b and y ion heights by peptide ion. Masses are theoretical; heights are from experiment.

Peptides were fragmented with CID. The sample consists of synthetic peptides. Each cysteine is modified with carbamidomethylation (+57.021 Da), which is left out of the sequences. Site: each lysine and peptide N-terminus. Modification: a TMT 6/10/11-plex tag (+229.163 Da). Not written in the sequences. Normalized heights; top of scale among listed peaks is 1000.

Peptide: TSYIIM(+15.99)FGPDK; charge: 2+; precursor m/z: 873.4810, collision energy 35
331.218/80 [b1]
376.276/1000 [y1]
418.250/100 [b2]
491.303/20 [y2]
581.313/330 [b3]
588.355/290 [y3]
645.377/600 [y4]
694.397/580 [b4]
792.445/370 [y5]
807.481/570 [b5]
939.481/290 [y6]
954.517/270 [b6]
1052.565/240 [y7]
1101.585/330 [b7]
1158.607/170 [b8]
1165.649/120 [y8]
1255.659/10 [b9]
1328.712/60 [y9]
1370.686/450 [b10]
1415.744/90 [y10]

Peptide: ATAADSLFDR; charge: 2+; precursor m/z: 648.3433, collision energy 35
301.207/70 [b1]
402.255/70 [b2]
437.214/20 [y3]
473.292/70 [b3]
544.329/90 [b4]
550.298/20 [y4]
637.330/1000 [y5]
659.356/820 [b5]
746.388/100 [b6]
752.357/20 [y6]
823.394/50 [y7]
859.472/140 [b7]
894.432/70 [y8]
995.479/120 [y9]
1006.541/70 [b8]
1121.568/350 [b9]

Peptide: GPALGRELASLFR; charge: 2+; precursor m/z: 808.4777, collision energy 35
287.192/138 [b1]
322.187/34 [y2]
418.237/34 [y7(2+)]
435.271/69 [y3]
455.282/276 [b3]
455.769/69 [b7(2+)]
512.311/69 [b8(2+)]
522.303/103 [y4]
547.830/69 [b9(2+)]
568.366/310 [b4]
591.346/310 [b10(2+)]
593.341/103 [y5]
625.387/172 [b5]
647.888/586 [b11(2+)]
665.385/241 [y12(2+)]
706.425/655 [y6]
721.422/931 [b12(2+)]
781.488/276 [b6]
835.467/241 [y7]
910.531/379 [b7]
1023.615/69 [b8]
1048.590/103 [y9]
1094.652/138 [b9]
1161.674/34 [y10]
1181.684/103 [b10]
1294.768/241 [b11]
1329.764/34 [y12]
1441.836/1000 [b12]